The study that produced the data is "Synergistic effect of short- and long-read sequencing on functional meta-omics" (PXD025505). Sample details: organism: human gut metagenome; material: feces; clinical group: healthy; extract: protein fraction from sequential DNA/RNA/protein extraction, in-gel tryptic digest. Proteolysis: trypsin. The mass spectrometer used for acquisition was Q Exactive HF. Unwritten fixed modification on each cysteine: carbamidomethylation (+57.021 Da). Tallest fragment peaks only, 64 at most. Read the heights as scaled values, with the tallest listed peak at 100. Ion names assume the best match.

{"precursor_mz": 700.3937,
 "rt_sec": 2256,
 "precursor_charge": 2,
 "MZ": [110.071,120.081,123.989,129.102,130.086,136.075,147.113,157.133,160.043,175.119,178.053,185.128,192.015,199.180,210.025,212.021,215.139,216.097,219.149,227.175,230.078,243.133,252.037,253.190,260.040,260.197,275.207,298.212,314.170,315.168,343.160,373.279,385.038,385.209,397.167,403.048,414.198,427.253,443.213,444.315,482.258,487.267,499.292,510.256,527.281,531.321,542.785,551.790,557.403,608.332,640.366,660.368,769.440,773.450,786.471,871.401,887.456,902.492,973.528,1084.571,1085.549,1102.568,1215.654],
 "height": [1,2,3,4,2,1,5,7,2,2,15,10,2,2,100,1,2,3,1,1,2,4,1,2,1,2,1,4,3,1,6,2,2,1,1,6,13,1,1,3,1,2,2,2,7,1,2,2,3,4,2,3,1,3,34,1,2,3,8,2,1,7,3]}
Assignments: 147.113 (y1 +K); 275.207 (y2 +K); 531.321 (y4 +QQ); 660.368 (y5 +E); 773.450 (y6 +L); 902.492 (y7 +E); 973.528 (y8 +A); 487.267 (y8^2); 1102.568 (y9 +E); 551.790 (y9^2); 1215.654 (y10 +I); 608.332 (y10^2); 185.128 (b2 +AL); 298.212 (b3 +I); 427.253 (b4 +E); 129.102 (y1-18); 130.086 (y1-17); 1084.571 (y9-18); 1085.549 (y9-17); 542.785 (y9-18^2); 157.133 (a2); 314.170 (internal IEA); 443.213 (internal IEAE)
Suggested sequence: ALIEAELEQQKK (very strong, 99%)
Modifications: none
Formula: C61H106N16O21
Monoisotopic mass: 1398.7718 Da
Mass error: +0.7 ppm
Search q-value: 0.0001
Measured neutral mass: 1398.773 Da
Residues whose order the peaks leave open: A1-L2